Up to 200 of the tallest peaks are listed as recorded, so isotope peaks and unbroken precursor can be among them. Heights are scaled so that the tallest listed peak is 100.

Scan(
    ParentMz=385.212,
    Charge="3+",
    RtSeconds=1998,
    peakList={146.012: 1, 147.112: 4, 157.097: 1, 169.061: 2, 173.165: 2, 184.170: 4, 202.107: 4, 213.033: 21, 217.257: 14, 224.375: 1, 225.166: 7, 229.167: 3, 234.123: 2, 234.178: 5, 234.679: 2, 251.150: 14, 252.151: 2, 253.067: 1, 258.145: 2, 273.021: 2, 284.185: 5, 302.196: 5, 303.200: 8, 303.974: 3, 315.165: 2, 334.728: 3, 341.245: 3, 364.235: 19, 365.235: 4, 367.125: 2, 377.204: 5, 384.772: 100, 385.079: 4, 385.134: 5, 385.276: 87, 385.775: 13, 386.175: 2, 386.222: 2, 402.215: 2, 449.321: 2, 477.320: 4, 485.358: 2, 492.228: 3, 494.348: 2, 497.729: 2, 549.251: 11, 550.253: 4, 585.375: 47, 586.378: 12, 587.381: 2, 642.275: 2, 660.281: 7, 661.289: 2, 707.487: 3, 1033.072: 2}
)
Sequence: IHLLQGDTEK (99%)
Modified residues: none
Elemental formula: C50H84N14O17
Calculated monoisotopic mass: 1152.6139 Da
Share of listed intensity explained: 18%
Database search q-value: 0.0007
From protein: BBSome complex member BBS4 (bbs4, E7EXH4)
Protein positions: 177-186
Precursor neutral mass: 1152.614 Da
Order not shown by the fragments: I1-H2, T8-E9
Fragment annotation: 147.112 -> y1, 251.150 -> b2, 252.151 -> b2 iso1, 258.145 -> y2-H2O, 364.235 -> b3, 365.235 -> b3 iso1, 377.204 -> y3, 449.321 -> a4, 477.320 -> b4, 492.228 -> y4, 549.251 -> y5, 550.253 -> y5 iso1, 660.281 -> y6-NH3, 661.289 -> y6-NH3 iso1

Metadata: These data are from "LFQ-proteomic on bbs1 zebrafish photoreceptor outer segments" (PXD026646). Species sampled: Danio rerio. Recorded for this sample: material: photoreceptor outer segments (retina); genotype: wild type sibling; time: adult, 5 months; extract: sucrose gradient enriched outer segments. The digest was prepared with trypsin. Instrument used: Q Exactive HF. Fragmentation used: HCD.